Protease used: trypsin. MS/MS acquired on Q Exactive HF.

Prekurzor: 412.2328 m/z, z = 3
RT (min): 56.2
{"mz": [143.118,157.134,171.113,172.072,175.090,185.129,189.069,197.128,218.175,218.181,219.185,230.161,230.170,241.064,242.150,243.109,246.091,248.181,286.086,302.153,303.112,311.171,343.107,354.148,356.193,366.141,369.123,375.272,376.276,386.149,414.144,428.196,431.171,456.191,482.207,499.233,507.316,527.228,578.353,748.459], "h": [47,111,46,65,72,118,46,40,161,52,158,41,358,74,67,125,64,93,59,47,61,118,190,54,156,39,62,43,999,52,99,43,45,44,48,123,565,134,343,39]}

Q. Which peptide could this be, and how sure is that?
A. IAGNMGLAMK(tmt)
Reliability: confident

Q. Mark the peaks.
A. 376.276 [y(1) +K(tmt)], 507.316 [y(2) +M], 578.353 [y(3) +A], 748.459 [y(5) +GL], 185.129 [b(2) +IA], 242.150 [b(3) +G], 356.193 [b(4) +N], 527.228 [b(6)-NH3], 157.134 [a(2)], 143.118 [GL-CO internal], 171.113 [GL internal], 172.072 [GN internal], 189.069 [MG internal], 243.109 [AGN internal], 246.091 [NM internal], 302.153 [MGL internal], 303.112 [GNM internal], 230.170 [intact tag]

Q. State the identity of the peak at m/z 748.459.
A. The m/z 748.459 peak is y(5), meaning the last 5 residues (GLAMK), charge 1+.